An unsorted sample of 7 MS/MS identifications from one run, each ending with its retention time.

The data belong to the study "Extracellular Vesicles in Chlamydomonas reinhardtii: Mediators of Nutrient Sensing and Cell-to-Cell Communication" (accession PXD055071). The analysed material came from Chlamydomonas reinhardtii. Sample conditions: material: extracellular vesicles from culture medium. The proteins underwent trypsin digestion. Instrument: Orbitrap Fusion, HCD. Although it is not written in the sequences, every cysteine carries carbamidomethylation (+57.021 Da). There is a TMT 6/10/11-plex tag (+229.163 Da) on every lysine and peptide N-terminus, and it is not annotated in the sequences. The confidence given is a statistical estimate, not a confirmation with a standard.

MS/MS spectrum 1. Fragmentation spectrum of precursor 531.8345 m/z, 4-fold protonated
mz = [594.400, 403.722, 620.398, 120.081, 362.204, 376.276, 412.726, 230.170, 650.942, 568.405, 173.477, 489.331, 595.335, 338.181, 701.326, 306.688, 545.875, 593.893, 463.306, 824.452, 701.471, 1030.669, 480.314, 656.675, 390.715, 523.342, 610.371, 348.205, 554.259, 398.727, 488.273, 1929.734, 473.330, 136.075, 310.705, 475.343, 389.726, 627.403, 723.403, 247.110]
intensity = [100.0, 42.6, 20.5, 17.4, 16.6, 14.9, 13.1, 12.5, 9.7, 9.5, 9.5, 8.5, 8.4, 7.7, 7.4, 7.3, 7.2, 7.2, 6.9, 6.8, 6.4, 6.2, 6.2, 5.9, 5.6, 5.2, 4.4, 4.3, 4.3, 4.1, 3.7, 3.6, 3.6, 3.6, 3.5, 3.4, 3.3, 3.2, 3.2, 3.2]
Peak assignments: imm F at 120.081, cleaved tag at 230.170, y3++ at 310.705, b4++ at 362.204, y1 at 376.276, b5-H2O++ at 403.722, b5++ at 412.726, b2 at 480.314, y4++ at 489.331, y2 at 523.342, y5++ at 545.875, int(PLK) at 568.405, y6++ at 594.400, b3 at 595.335, y3 at 620.398, y7++ at 650.942, y8++ at 701.471, b4 at 723.403, b5 at 824.452
Peptide: IHDQTLPLKPFK
Posterior probability: 99%
Retention time: 25.1 min

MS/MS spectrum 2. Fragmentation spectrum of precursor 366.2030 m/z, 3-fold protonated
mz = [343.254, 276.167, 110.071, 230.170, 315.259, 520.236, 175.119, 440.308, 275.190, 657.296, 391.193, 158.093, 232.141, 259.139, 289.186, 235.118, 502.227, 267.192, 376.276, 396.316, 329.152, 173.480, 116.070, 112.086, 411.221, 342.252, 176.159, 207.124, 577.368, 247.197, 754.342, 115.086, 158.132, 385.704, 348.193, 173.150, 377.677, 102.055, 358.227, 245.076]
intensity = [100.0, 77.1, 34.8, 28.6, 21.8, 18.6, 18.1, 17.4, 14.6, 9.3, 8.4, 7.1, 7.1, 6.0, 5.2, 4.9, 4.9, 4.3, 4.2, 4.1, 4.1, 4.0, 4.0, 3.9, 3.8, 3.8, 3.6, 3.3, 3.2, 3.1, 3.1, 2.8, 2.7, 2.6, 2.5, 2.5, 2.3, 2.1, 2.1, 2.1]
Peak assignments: imm E at 102.055, imm H at 110.071, imm R-NH3 at 112.086, y1-NH3 at 158.093, y1 at 175.119, int(PH-CO) at 207.124, cleaved tag at 230.170, int(PH) at 235.118, int(ED) at 245.076, y2-NH3 at 259.139, y2 at 276.167, b3++ at 289.186, a1 at 315.259, y5++ at 329.152, b1 at 343.254, y6++ at 377.677, y3 at 391.193, b5++ at 411.221, b2 at 440.308, y4-H2O at 502.227, y4 at 520.236, b3 at 577.368, y5 at 657.296, y6 at 754.342
Peptide: LPHEDTR
Posterior probability: 99%
Retention time: 8.1 min

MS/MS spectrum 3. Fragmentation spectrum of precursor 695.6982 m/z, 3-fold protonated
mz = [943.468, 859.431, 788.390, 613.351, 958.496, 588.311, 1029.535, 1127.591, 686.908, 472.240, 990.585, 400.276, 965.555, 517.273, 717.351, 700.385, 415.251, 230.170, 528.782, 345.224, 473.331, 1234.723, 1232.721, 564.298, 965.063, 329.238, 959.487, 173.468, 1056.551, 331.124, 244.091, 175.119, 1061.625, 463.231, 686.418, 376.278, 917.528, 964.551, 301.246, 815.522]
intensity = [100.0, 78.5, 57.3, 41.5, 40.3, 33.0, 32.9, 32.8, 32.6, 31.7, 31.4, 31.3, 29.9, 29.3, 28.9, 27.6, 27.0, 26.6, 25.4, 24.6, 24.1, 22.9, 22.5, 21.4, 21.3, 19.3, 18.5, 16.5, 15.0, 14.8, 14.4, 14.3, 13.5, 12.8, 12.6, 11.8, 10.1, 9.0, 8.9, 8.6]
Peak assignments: y1 at 175.119, cleaved tag at 230.170, int(QD) at 244.091, int(SQD) at 331.124, y3 at 345.224, b2 at 415.251, y5 at 517.273, y6 at 588.311, b4 at 613.351, b5 at 700.385, y7 at 717.351, y8 at 788.390, y9 at 859.431, b7 at 943.468, y10 at 958.496, y11 at 1029.535, b8 at 1056.551, b9 at 1127.591
Peptide: ANPTSQDLAVAAEAGDVAR
Posterior probability: 99%
Retention time: 22.2 min

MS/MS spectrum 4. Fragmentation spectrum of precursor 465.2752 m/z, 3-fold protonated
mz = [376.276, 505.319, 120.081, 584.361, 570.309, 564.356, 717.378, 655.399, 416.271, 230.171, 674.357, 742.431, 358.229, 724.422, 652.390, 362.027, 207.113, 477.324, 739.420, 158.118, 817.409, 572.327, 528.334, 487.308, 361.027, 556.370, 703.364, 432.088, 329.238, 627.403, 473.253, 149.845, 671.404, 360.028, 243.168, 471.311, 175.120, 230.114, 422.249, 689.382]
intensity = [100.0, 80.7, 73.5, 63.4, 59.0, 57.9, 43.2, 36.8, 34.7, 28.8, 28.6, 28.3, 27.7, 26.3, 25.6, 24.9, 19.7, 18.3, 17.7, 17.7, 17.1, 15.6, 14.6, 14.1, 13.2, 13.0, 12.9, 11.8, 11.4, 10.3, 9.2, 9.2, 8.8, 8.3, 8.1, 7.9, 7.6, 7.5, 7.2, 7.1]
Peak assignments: imm F at 120.081, int(AAS) at 230.114, cleaved tag at 230.171, b1 at 329.238, y1 at 376.276, b2 at 416.271, y2-H2O at 487.308, y2 at 505.319, a4 at 556.370, b4 at 584.361, a5 at 627.403, y3 at 652.390, b5 at 655.399, b6-H2O at 724.422, y4 at 739.420, b6 at 742.431
Peptide: VSPAASFEK
Posterior probability: 99%
Retention time: 19.2 min

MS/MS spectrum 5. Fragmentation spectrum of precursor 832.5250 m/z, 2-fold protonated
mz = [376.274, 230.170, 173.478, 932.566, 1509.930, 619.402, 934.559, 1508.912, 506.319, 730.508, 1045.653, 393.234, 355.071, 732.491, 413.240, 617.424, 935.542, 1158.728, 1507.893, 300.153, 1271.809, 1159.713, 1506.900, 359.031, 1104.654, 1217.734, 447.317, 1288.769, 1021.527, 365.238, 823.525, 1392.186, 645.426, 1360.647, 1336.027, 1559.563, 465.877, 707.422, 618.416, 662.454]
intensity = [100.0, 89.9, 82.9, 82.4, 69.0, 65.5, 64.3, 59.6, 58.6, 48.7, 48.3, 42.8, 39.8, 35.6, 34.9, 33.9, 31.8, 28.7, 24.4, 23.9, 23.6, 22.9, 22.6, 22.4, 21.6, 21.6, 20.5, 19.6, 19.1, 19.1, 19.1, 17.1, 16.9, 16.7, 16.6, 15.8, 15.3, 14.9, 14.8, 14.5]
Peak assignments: cleaved tag at 230.170, a1 at 365.238, y1 at 376.274, b1 at 393.234, y2 at 447.317, b2 at 506.319, y4 at 617.424, b3 at 619.402, y5 at 730.508, b4 at 732.491, precursor-H2O++ at 823.525, y7 at 932.566, b6 at 934.559, y8 at 1045.653, b8 at 1104.654, y9 at 1158.728, b9 at 1217.734, y10 at 1271.809, b10 at 1288.769
Peptide: YLLLSDLGLAK
Posterior probability: 99%
Retention time: 36.4 min

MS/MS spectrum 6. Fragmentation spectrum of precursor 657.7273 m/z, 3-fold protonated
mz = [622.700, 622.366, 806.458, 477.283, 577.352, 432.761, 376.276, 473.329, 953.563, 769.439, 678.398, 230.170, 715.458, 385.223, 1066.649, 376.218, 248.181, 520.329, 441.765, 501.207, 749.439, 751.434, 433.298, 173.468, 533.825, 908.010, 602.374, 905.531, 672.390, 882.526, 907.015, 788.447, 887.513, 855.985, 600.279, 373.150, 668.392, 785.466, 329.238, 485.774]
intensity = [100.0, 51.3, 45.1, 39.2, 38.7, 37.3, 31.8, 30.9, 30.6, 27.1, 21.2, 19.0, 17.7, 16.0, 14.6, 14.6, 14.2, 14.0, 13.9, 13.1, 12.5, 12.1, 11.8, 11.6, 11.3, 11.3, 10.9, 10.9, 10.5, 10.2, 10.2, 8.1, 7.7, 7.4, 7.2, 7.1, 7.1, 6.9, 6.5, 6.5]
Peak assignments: cleaved tag at 230.170, b1 at 329.238, y1 at 376.276, y2 at 433.298, y3 at 520.329, y4 at 577.352, b5 at 668.392, y5 at 678.398, y6 at 749.439, b6-H2O at 751.434, b6 at 769.439, y7-H2O at 788.447, y7 at 806.458, b7 at 882.526, y8-H2O at 887.513, y8 at 905.531, b8 at 953.563, b9 at 1066.649
Peptide: VPGGQTIALVGATGSGK
Posterior probability: 99%
Retention time: 25.7 min

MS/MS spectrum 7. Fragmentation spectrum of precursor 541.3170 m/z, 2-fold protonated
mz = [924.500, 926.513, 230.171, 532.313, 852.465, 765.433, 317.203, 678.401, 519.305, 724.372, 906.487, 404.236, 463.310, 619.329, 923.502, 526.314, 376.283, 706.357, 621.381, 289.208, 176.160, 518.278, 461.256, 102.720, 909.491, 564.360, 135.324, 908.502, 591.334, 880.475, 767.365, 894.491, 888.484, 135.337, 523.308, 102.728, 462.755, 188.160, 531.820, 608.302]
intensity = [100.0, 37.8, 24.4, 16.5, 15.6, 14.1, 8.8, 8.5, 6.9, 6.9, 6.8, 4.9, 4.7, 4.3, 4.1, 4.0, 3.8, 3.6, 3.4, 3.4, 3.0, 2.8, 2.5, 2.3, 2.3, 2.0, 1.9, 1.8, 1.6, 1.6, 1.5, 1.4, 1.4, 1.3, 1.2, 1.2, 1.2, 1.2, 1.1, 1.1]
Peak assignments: cleaved tag at 230.171, a1 at 289.208, b1 at 317.203, y1 at 376.283, b2 at 404.236, b3 at 461.256, y2 at 463.310, b4 at 518.278, precursor-H2O++ at 532.313, y3 at 564.360, a5 at 591.334, b5 at 619.329, y4 at 621.381, y5 at 678.401, b6 at 706.357, y6 at 765.433
Peptide: SSGGTSK
Posterior probability: 99%
Retention time: 5.4 min